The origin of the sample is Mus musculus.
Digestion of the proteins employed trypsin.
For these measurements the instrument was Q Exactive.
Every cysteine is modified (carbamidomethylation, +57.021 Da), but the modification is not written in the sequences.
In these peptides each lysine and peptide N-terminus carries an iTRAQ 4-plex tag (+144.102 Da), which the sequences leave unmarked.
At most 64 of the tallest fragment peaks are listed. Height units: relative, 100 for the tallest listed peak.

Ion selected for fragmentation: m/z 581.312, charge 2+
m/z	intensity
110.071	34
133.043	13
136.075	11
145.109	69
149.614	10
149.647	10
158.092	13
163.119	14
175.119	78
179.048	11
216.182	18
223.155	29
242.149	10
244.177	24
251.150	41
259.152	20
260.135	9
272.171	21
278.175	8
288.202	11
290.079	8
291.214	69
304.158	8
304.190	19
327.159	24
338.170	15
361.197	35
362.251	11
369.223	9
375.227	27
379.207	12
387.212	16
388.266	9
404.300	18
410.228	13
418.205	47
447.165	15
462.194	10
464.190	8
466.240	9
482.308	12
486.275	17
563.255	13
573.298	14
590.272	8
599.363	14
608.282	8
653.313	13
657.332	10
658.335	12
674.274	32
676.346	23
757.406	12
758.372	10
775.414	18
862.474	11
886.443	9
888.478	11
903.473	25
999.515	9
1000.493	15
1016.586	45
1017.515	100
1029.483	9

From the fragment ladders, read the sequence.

Precursor at m/z 581.312 and 2+, hence neutral mass 1160.609 Da.

y series, read from the C-terminus, starting from water plus a proton (19.018):
y1 175.119: +156.101 = R
y2 304.158: +129.039 = E
y3 464.190: +160.032 = C(+57.02)
y4 563.255: +99.065 = V
y5 676.346: +113.091 = L/I
y6 775.414: +99.068 = V
y7 903.473: +128.059 = Q
How far from the last y ion to MH+? 258.14 = N with the terminal +144.10

The b ions, taken from the N-terminus, build up from a proton (1.007):
b1 259.152: +258.145 = N with the terminal +144.10
b2 387.212: +128.060 = Q
b3 486.275: +99.063 = V
b4 599.363: +113.088 = L/I

Match = NQVLVCER, mass (calc.) = 1160.609 Da. Caveat: nothing in these steps tells L from I.

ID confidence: firm, 99%
Peak labels:
mz,ion
175.119,y1
304.158,y2
464.190,y3
563.255,y4
676.346,y5
775.414,y6
903.473,y7
259.152,b1
387.212,b2
486.275,b3
599.363,b4
158.092,y1-NH3
447.165,y3-NH3
658.335,y5-H2O
757.406,y6-H2O
379.207,y6-H2O 2+
886.443,y7-NH3
133.043,immonium C(cam)
145.109,whole tag